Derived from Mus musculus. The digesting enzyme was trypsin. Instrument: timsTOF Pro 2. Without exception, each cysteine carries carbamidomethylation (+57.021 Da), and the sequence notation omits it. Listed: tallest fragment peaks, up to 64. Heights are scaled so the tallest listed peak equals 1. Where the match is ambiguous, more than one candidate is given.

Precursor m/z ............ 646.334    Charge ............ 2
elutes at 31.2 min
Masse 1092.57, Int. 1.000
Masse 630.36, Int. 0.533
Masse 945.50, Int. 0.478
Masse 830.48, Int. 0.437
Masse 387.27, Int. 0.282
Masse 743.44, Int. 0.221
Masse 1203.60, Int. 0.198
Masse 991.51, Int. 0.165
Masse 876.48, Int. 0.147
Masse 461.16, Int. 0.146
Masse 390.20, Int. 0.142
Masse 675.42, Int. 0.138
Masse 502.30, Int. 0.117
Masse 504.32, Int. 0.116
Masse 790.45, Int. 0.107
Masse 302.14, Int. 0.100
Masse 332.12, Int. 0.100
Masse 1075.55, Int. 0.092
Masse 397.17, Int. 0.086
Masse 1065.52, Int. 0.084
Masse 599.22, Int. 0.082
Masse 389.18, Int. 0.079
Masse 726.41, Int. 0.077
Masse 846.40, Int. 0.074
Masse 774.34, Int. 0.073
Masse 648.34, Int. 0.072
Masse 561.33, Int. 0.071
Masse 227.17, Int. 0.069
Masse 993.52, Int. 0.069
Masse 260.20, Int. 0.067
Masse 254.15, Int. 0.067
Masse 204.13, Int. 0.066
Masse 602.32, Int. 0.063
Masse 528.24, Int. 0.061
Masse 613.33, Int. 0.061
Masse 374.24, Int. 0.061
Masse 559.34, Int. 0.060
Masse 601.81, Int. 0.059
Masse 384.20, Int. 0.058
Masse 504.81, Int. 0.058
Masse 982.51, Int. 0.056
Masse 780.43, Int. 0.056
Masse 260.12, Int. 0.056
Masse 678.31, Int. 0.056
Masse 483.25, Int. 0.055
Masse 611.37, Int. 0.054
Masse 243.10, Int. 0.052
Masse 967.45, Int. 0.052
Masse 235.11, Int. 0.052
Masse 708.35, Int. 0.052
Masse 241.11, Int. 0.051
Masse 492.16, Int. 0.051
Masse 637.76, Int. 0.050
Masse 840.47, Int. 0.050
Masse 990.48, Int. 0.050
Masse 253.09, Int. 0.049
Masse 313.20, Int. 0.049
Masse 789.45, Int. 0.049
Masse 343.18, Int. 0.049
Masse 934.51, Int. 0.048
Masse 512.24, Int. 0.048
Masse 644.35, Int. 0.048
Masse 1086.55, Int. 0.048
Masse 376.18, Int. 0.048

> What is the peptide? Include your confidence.
AQFDSIQDLVR (confident, 99%)

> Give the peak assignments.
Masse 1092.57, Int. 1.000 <y9>
Masse 630.36, Int. 0.533 <y5>
Masse 945.50, Int. 0.478 <y8>
Masse 830.48, Int. 0.437 <y7>
Masse 387.27, Int. 0.282 <y3>
Masse 743.44, Int. 0.221 <y6>
Masse 1203.60, Int. 0.198 <y10-NH3>
Masse 991.51, Int. 0.165 <unknown>
Masse 876.48, Int. 0.147 <unknown>
Masse 461.16, Int. 0.146 <unknown>
Masse 390.20, Int. 0.142 <unknown>
Masse 675.42, Int. 0.138 <unknown>
Masse 502.30, Int. 0.117 <y4>
Masse 504.32, Int. 0.116 <unknown>
Masse 790.45, Int. 0.107 <unknown>
Masse 302.14, Int. 0.100 <unknown>
Masse 332.12, Int. 0.100 <unknown>
Masse 1075.55, Int. 0.092 <y9-NH3>
Masse 397.17, Int. 0.086 <unknown>
Masse 1065.52, Int. 0.084 <unknown>
Masse 599.22, Int. 0.082 <unknown>
Masse 389.18, Int. 0.079 <unknown>
Masse 726.41, Int. 0.077 <y6-NH3>
Masse 846.40, Int. 0.074 <unknown>
Masse 774.34, Int. 0.073 <unknown>
Masse 648.34, Int. 0.072 <unknown>
Masse 561.33, Int. 0.071 <unknown>
Masse 227.17, Int. 0.069 <unknown>
Masse 993.52, Int. 0.069 <unknown>
Masse 260.20, Int. 0.067 <unknown>
Masse 254.15, Int. 0.067 <unknown>
Masse 204.13, Int. 0.066 <unknown>
Masse 602.32, Int. 0.063 <unknown>
Masse 528.24, Int. 0.061 <unknown>
Masse 613.33, Int. 0.061 <y5-NH3>
Masse 374.24, Int. 0.061 <unknown>
Masse 559.34, Int. 0.060 <unknown>
Masse 601.81, Int. 0.059 <y10-H2O 2+>
Masse 384.20, Int. 0.058 <unknown>
Masse 504.81, Int. 0.058 <unknown>
Masse 982.51, Int. 0.056 <unknown>
Masse 780.43, Int. 0.056 <unknown>
Masse 260.12, Int. 0.056 <unknown>
Masse 678.31, Int. 0.056 <unknown>
Masse 483.25, Int. 0.055 <unknown>
Masse 611.37, Int. 0.054 <unknown>
Masse 243.10, Int. 0.052 <unknown>
Masse 967.45, Int. 0.052 <unknown>
Masse 235.11, Int. 0.052 <unknown>
Masse 708.35, Int. 0.052 <unknown>
Masse 241.11, Int. 0.051 <unknown>
Masse 492.16, Int. 0.051 <unknown>
Masse 637.76, Int. 0.050 <unknown>
Masse 840.47, Int. 0.050 <unknown>
Masse 990.48, Int. 0.050 <unknown>
Masse 253.09, Int. 0.049 <unknown>
Masse 313.20, Int. 0.049 <unknown>
Masse 789.45, Int. 0.049 <unknown>
Masse 343.18, Int. 0.049 <unknown>
Masse 934.51, Int. 0.048 <unknown>
Masse 512.24, Int. 0.048 <unknown>
Masse 644.35, Int. 0.048 <unknown>
Masse 1086.55, Int. 0.048 <unknown>
Masse 376.18, Int. 0.048 <unknown>
Looks chimeric with: EGIDSDIGPFIK, charge 2, m/z 645.83; its peaks: y2 260.20, y4 504.32, y7 789.45, y8 876.48, y9 991.51